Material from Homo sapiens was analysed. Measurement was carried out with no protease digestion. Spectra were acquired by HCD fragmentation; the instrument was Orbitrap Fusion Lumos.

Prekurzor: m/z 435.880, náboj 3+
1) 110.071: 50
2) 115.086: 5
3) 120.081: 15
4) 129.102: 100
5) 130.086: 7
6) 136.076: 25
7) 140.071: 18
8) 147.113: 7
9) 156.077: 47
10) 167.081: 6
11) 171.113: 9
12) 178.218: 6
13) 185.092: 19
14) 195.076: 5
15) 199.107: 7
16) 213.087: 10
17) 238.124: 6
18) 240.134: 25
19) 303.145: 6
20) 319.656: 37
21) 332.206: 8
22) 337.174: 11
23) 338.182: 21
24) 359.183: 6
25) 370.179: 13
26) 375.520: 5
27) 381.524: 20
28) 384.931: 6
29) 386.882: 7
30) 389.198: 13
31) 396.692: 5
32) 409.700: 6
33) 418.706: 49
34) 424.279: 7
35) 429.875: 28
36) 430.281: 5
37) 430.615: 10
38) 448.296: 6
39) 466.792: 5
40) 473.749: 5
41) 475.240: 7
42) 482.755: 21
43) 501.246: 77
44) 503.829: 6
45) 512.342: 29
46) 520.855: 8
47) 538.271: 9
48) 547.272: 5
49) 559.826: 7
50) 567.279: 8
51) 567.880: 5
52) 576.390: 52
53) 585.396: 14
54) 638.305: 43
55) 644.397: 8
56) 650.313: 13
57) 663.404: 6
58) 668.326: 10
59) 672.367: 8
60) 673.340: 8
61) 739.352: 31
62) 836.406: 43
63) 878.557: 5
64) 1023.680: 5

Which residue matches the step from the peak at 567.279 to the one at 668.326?
The gap equals 101.047 and corresponds to threonine (T), which has a residue mass of 101.048.

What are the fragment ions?
338.18	y(2)
501.25	y(3)
638.31	y(4)
319.66	y(4)(2+)
739.35	y(5)
370.18	y(5)(2+)
836.41	y(6)
418.71	y(6)(2+)
482.76	y(7)(2+)
547.27	y(8)(2+)
213.09	b(2)
567.28	b(5)
668.33	b(6)
409.70	y(6)-18(2+)
473.75	y(7)-18(2+)
538.27	y(8)-18(2+)
195.08	b(2)-18
650.31	b(6)-18
185.09	a(2)
429.88	precursor-18(3+)
171.11	int(PT-28)
199.11	int(PT)
110.07	Imm-H
136.08	Imm-Y

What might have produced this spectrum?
{"(pyro)-QTEKPTHYRY": 0.99}